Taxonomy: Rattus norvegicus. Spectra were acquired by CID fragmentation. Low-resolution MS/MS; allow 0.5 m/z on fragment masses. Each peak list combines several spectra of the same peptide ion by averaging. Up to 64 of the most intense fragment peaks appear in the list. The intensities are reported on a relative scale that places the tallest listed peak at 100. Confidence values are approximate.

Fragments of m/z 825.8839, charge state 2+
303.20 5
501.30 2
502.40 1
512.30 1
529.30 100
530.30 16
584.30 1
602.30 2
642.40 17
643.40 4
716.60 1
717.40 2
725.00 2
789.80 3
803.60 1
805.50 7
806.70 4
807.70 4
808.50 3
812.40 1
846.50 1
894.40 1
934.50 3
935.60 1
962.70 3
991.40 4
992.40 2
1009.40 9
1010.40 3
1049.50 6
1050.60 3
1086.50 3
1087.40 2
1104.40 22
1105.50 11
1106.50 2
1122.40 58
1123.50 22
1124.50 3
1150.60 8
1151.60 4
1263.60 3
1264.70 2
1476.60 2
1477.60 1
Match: DSGQLTDEYLPEQR, probability 0.99
Modifications: none; Intensity explained: 85%; Protein match: Nidogen-2 (Nid2, B5DFC9); Residues whose order the peaks leave open: D1-Q4, P11-E12, Q13-R14
Fragment assignments:
ion	m/z
y2	303.20
b5	501.30
y4	529.30
y4 13C	530.30
b6-H2O	584.30
b6	602.30
y5	642.40
y5 13C	643.40
b7	717.40
y6	805.50
y7	934.50
y7 13C	935.60
b9-H2O	991.40
b9	1009.40
b9 13C	1010.40
y8	1049.50
y8 13C	1050.60
b10-H2O	1104.40
b10	1122.40
b10 13C	1123.50
y9	1150.60
y9 13C	1151.60
y10	1263.60
y10 13C	1264.70